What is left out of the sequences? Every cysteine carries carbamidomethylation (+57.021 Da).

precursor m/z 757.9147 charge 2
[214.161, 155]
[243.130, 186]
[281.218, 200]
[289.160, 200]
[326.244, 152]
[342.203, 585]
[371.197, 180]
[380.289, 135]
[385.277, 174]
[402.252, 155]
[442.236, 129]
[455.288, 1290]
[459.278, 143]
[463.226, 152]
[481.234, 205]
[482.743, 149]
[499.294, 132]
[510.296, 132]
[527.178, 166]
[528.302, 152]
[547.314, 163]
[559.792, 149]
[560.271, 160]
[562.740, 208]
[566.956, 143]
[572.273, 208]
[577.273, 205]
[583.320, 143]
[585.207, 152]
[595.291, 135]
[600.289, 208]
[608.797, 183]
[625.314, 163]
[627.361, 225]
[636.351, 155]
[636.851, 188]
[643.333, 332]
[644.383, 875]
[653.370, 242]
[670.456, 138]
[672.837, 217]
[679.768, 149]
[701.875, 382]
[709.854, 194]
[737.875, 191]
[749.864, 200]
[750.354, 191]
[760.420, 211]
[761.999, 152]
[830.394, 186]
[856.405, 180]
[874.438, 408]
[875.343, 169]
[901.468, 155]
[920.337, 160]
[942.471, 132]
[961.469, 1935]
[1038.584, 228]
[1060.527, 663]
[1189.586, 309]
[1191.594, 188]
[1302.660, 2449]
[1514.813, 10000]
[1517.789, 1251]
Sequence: IVIEVSDDGKGINR, firm
Modifications: none; Elemental formula: C64H111N19O23; Calculated monoisotopic mass: 1513.8100 Da; Mass error: +3.2 ppm; From protein: Chemotaxis protein CheA (cheAI, A0A0H3C5E9); Position in protein: 512-525; Taxon: Caulobacter vibrioides; Neutral mass: 1513.815 Da; Residues whose order the peaks leave open: I1-V2, G9-G11, N13-R14
Peaks accounted for:
[214.161, 155] "n/a"
[243.130, 186] "n/a"
[281.218, 200] "n/a"
[289.160, 200] "y(2)"
[326.244, 152] "b(3)"
[342.203, 585] "internal-VIE"
[371.197, 180] "y(7)-H2O²⁺"
[380.289, 135] "n/a"
[385.277, 174] "n/a"
[402.252, 155] "y(3)"
[442.236, 129] "y(4)-NH3"
[455.288, 1290] "b(4)"
[459.278, 143] "n/a"
[463.226, 152] "n/a"
[481.234, 205] "y(9)²⁺"
[482.743, 149] "n/a"
[499.294, 132] "n/a"
[510.296, 132] "n/a"
[527.178, 166] "n/a"
[528.302, 152] "n/a"
[547.314, 163] "n/a"
[559.792, 149] "n/a"
[560.271, 160] "n/a"
[562.740, 208] "n/a"
[566.956, 143] "n/a"
[572.273, 208] "n/a"
[577.273, 205] "n/a"
[583.320, 143] "n/a"
[585.207, 152] "n/a"
[595.291, 135] "y(11)²⁺"
[600.289, 208] "n/a"
[608.797, 183] "n/a"
[625.314, 163] "n/a"
[627.361, 225] "y(6)-NH3"
[636.351, 155] "n/a"
[636.851, 188] "n/a"
[643.333, 332] "y(12)-NH3²⁺"
[644.383, 875] "y(6)"
[653.370, 242] "n/a"
[670.456, 138] "n/a"
[672.837, 217] "n/a"
[679.768, 149] "n/a"
[701.875, 382] "n/a"
[709.854, 194] "n/a"
[737.875, 191] "n/a"
[749.864, 200] "n/a"
[750.354, 191] "n/a"
[760.420, 211] "n/a"
[761.999, 152] "n/a"
[830.394, 186] "n/a"
[856.405, 180] "n/a"
[874.438, 408] "y(8)"
[875.343, 169] "n/a"
[901.468, 155] "n/a"
[920.337, 160] "n/a"
[942.471, 132] "n/a"
[961.469, 1935] "y(9)"
[1038.584, 228] "n/a"
[1060.527, 663] "y(10)"
[1189.586, 309] "y(11)"
[1191.594, 188] "n/a"
[1302.660, 2449] "y(12)"
[1514.813, 10000] "precursor"
[1517.789, 1251] "n/a"

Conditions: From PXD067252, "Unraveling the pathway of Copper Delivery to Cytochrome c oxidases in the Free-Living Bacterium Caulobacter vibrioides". The sample under study is from Caulobacter vibrioides NA1000. Sample details: strain: NA1000; material: whole cells. Digestion: trypsin. Source instrument: timsTOF Pro.